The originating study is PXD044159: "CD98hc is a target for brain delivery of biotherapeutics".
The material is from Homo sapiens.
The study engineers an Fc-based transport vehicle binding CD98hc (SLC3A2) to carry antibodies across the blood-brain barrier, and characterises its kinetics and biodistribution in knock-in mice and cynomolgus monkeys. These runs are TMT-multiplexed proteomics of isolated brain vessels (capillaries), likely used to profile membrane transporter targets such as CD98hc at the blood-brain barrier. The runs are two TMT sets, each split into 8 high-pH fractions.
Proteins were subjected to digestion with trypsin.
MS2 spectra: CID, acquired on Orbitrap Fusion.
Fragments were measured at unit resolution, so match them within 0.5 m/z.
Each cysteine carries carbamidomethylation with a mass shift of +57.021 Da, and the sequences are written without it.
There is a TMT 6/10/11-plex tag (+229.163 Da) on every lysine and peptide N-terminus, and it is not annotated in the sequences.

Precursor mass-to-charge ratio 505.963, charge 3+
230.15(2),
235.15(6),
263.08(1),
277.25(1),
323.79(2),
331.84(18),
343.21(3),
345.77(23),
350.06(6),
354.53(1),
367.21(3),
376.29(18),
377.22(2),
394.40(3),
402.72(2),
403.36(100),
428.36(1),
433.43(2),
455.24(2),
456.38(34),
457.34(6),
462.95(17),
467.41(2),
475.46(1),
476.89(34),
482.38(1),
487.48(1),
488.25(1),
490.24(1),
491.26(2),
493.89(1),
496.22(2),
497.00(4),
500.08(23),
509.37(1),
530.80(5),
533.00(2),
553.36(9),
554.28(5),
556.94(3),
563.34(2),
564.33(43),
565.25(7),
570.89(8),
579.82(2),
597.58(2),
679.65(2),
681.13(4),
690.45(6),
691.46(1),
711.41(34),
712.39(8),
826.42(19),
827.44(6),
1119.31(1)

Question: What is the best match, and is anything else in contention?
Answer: LIPHDFGMK
Chance of being right: 99%
Next best: none found

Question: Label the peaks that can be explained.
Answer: {"343.21": "b1", "345.77": "b4(2+)", "376.29": "y1", "377.22": "y1+i", "394.40": "b5-18(2+)", "403.36": "b5(2+)", "456.38": "b2", "457.34": "b2+i", "476.89": "b6(2+)", "500.08": "p-18(3+)", "530.80": "y7(2+)", "553.36": "b3", "564.33": "y3", "565.25": "y3+i", "570.89": "b8(2+)", "690.45": "b4", "691.46": "b4+i", "711.41": "y4", "712.39": "y4+i", "826.42": "y5", "827.44": "y5+i"}

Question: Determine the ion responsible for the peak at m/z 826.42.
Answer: m/z 826.42 is labelled y5, which refers to the last 5 residues (DFGMK), charge 1+.